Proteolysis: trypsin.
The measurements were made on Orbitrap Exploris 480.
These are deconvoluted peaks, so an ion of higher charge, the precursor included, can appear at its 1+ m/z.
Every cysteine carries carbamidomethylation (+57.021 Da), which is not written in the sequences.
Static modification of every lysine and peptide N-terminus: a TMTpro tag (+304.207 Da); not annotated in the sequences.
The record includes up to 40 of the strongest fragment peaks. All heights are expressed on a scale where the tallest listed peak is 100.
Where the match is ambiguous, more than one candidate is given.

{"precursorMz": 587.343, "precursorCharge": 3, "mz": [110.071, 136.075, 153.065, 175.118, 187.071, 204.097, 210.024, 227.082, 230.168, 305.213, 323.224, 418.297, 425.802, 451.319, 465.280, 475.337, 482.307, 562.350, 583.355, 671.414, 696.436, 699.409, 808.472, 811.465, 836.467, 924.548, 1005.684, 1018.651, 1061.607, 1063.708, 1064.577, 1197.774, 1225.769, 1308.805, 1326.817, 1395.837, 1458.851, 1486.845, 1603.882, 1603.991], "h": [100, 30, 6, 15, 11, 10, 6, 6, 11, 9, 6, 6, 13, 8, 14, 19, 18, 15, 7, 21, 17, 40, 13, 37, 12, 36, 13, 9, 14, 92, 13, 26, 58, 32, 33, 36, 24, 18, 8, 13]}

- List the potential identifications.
  * LSGHHLDITPPLR 99%

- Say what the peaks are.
  110.071	imm. H
699.409	b4
811.465	y7
924.548	y8
671.414	a4
482.307	y4
696.436	y6
175.118	y1
562.350	b3
465.280	y4-NH3
1061.607	y9
1064.577	b7
808.472	a5
836.467	b5
305.213	cleaved tag
583.355	y5
418.297	b1

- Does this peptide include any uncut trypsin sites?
  No, none.

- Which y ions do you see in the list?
  y1, y4, y5, y6, y7, y8 and y9.

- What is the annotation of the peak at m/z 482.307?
  At m/z 482.307: y4, corresponding to the last 4 residues (PPLR), charge 1+.